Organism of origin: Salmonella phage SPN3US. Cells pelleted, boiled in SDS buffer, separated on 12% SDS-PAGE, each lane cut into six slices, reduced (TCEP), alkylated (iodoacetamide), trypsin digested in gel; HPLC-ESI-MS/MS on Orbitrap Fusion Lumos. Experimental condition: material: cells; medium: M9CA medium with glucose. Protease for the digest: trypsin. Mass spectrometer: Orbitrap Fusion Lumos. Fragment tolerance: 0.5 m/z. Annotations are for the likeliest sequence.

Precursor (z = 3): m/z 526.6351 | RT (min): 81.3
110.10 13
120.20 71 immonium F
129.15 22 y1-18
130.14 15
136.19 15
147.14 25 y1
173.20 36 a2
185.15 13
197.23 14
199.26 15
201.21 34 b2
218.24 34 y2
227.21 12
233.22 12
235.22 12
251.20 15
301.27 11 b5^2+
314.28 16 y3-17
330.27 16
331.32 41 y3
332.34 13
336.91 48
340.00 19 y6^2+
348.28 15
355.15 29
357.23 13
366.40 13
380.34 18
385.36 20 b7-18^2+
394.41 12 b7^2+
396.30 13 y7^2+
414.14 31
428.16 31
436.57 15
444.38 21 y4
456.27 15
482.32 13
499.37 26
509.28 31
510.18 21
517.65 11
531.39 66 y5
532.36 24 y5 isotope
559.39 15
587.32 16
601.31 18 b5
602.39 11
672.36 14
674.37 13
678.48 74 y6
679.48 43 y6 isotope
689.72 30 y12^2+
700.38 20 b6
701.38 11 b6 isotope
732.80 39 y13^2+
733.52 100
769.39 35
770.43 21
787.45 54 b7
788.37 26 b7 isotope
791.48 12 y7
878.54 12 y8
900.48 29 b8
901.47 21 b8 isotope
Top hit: LSDREVSLFSILAK
Reliability: 0.99
Modified residues: none | Calculated mass: 1576.8825 Da | Measured neutral mass: 1576.883 Da | Stretches of unproven order: D3-E5